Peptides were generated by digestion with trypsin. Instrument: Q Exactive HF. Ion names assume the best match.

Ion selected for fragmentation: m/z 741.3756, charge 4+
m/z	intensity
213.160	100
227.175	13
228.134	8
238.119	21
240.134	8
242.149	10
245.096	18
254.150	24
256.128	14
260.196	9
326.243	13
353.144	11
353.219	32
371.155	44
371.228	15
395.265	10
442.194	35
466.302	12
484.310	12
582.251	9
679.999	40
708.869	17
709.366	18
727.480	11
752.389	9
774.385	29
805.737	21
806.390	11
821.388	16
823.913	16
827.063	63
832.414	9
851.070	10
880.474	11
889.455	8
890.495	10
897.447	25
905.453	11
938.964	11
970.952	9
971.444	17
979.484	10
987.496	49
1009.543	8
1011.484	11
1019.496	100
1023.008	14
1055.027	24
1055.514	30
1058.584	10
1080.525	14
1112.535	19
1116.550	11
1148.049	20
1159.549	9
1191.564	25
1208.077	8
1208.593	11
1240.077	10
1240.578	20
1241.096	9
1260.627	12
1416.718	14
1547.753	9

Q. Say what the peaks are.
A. 1019.496 is y17^2, 213.160 is b2, 827.063 is y22^3, 987.496 is y17-CH4SO^2, 371.155 is internal-PSAD, 679.999 is y17^3, 442.194 is internal-PSADA, 774.385 is y13^2, 1191.564 is y21^2, 897.447 is y15^2, 1055.027 is y18^2, 238.119 is internal-SAP-H2O, 1240.578 is y22^2 13C, 1148.049 is y20^2, 1112.535 is y19^2, 709.366 is y12^2 13C, 245.096 is internal-PM[Oxidation], 708.869 is y12^2, 823.913 is y14^2, 1023.008 is y18-CH4SO^2, 256.128 is internal-SAP, 1416.718 is y12, 1080.525 is y19-CH4SO^2, 227.175 is internal-II, 326.243 is b3, 484.310 is b5, 1260.627 is y10, 466.302 is b5-H2O, 880.474 is y7, 1240.077 is y22^2, 395.265 is b4-H2O, 752.389 is y6, 260.196 is y2, 1547.753 is y13, 1009.543 is y8

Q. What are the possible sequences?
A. VIISAPSADAPM[Oxidation]FVMGVNHEKYNNTLK 0.99